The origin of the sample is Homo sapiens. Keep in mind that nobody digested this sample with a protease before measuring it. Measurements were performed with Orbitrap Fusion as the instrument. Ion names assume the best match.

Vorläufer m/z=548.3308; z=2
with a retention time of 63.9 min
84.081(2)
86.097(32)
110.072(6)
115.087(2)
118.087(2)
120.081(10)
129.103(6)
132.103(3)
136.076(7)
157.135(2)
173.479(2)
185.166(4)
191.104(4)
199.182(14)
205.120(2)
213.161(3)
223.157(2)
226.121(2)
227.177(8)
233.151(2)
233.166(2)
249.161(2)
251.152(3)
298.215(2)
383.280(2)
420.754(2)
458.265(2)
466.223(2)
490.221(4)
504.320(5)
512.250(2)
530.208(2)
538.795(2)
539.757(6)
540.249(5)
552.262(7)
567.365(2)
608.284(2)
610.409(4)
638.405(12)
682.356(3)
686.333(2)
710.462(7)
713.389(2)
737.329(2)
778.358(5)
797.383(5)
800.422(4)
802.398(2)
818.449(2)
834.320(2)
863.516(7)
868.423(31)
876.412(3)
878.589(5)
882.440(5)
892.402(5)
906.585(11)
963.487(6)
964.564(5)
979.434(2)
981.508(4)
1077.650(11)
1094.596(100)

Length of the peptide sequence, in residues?
The peptide is 10 residues long.

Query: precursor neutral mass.
1094.647 Da, the result of (m/z minus 1.00728) times 2.

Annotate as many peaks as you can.
  132.103 y1+ +L
  233.151 y2+ +T
  458.265 y4+ +PQ
  713.389 y7+ +PSA
  383.280 b3+ +RLL
  567.365 b5+ +PS
  638.405 b6+ +A
  863.516 b8+ +PQ
  964.564 b9+ +T
  610.409 a6+
  86.097 imm. L/I

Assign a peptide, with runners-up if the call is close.
RLLPSAPQTL (0.99)
Probably co-isolated: HLWDPENSV, charge 2, m/z 548.76; its peaks: y1+ 118.087, y2+ 205.120, b2+ 251.152, b4+ 552.262, b6+ 778.358, b7+ 892.402, b8+ 979.434